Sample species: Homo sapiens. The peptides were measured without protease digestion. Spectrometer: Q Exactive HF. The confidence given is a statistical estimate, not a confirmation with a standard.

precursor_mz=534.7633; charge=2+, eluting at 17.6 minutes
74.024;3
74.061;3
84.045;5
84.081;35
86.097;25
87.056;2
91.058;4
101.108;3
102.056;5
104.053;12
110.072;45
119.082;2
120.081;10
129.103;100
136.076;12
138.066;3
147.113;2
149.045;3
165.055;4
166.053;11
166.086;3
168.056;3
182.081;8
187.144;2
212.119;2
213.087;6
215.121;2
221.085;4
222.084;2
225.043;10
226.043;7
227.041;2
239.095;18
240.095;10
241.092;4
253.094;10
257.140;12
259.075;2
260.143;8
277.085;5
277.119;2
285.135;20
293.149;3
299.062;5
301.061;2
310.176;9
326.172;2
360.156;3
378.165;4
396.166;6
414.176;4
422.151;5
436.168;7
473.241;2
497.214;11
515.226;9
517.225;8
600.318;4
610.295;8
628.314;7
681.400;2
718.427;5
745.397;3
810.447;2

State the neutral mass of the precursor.
Result 1067.512 Da; calc: (m/z − 1.00728) × 2.

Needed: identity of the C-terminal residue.
Tyrosine, Y.

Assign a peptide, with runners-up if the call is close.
{"HFETIMKY": "almost certain"}

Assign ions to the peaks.
m/z 182.081: y1 +Y
m/z 310.176: y2 +K
m/z 285.135: b2 +HF
m/z 414.176: b3 +E
m/z 515.226: b4 +T
m/z 628.314: b5 +I
m/z 293.149: y2-NH3
m/z 396.166: b3-H2O
m/z 497.214: b4-H2O
m/z 610.295: b5-H2O
m/z 257.140: a2
m/z 600.318: a5
m/z 360.156: int FET-H2O
m/z 378.165: int FET
m/z 74.061: Imm-T
m/z 84.045: Imm-E-H2O
m/z 84.081: Imm-K-NH3
m/z 86.097: Imm-L/I
m/z 101.108: Imm-K
m/z 102.056: Imm-E
m/z 104.053: Imm-M
m/z 110.072: Imm-H
m/z 120.081: Imm-F
m/z 136.076: Imm-Y

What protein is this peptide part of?
Bifunctional glutamate/proline--tRNA ligase (EPRS1, P07814), residues 272 to 279.

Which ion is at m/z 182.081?
m/z 182.081 = y1; the last residue (Y), charge 1+.

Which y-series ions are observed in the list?
y1 and y2.

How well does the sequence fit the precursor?
Taking 534.7628 as the calculated m/z, the error equals +1.0 ppm.